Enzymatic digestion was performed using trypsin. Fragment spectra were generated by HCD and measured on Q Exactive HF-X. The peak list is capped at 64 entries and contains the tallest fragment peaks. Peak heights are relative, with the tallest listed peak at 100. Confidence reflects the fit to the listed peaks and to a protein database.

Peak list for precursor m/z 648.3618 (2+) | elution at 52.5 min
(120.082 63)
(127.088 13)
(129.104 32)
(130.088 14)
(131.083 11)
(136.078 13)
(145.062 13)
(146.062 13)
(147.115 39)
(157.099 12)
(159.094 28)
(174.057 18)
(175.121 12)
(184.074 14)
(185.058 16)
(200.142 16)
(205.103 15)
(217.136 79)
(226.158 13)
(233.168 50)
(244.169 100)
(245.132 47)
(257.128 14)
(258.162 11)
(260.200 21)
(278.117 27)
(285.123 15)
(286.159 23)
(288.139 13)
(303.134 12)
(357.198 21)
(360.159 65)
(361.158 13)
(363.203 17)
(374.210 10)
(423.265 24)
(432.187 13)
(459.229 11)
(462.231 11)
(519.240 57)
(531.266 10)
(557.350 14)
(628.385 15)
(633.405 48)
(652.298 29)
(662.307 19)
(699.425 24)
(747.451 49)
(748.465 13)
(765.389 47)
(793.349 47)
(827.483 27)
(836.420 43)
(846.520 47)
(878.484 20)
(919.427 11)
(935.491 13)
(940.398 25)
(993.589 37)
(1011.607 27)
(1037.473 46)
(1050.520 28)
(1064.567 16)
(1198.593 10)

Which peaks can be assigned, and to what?
y1 +K 147.12, y2 +L 260.20, y3 +Y 423.27, y5 +PL 633.41, y6 +N 747.45, y7 +V 846.52, y8 +F 993.59, b2 +GS 145.06, b4 +GT 303.13, y1-18 129.10, y1-17 130.09, b3-18 184.07, b4-18 285.12, b6-18 531.27, internal PLY 374.21, imm. F 120.08, imm. Y 136.08

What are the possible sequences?
GSGTFVNPLYLK (confidence 0.99)

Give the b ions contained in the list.
b2 and b4.

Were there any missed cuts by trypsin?
The peptide contains none.

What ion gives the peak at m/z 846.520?
Peak m/z 846.520 -> y7: the last 7 residues (VNPLYLK), charge 1+.